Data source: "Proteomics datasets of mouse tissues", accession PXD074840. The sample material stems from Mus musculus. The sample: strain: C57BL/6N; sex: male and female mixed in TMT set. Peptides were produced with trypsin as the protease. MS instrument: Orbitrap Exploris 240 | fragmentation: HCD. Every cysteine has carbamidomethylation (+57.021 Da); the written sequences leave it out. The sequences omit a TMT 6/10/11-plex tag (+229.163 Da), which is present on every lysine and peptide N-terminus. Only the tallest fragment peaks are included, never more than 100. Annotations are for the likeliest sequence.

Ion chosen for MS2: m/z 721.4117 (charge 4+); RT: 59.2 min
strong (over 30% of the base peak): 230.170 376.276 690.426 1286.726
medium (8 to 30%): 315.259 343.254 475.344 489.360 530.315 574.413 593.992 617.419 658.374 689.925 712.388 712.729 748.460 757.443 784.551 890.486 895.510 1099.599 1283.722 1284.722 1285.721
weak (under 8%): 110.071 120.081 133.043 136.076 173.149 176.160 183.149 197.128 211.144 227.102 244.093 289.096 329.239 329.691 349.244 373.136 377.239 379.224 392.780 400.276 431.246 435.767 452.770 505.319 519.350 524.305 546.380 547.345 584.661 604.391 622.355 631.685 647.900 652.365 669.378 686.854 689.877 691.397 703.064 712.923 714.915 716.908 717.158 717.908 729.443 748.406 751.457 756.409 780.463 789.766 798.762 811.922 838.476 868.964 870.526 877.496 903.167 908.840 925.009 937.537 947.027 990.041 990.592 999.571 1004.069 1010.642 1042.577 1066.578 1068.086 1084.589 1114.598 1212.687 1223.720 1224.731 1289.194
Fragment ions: y1 +K 376.276, y2 +L 489.360, y3 +Q 617.419, y4 +M 748.460, y5 +E 877.496, y6 +L 990.592, y12^2+ 990.041, b4^2+ 452.770, b9^2+ 890.486, b9^3+ 593.992, b10^2+ +I 947.027, b10^3+ 631.685, b11^3+ +L 669.378, b12^2+ +E 1068.086, b12^3+ 712.388, b14^3+ +MQ 798.762, prec-H2O^4+ 716.908, prec-NH3^4+ 717.158, intact tag 230.170, b12^3+ iso1 712.729
Plausible peptides:
#1 AMKDEEKMEILEMQLK: 99%
Theoretical neutral mass: 2881.6138 Da
Mass error: +1.3 ppm
Intensity explained: 26%
Backbone bonds with an ion: 8 of 15
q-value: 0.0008
Organism: Mus musculus
Precursor neutral mass: 2881.618 Da
Residues whose order the peaks leave open: A1-D4, E5-E9
Apparently also in the isolation window: IGFGSFVEK, charge 2, m/z 721.43; its peaks: b2 400.276, y2 505.319, b3 547.345, y3 604.391, b5 691.397, y4 751.457, y6 895.510, b7 937.537, y7 1042.577, b8 1066.578, y8 1099.599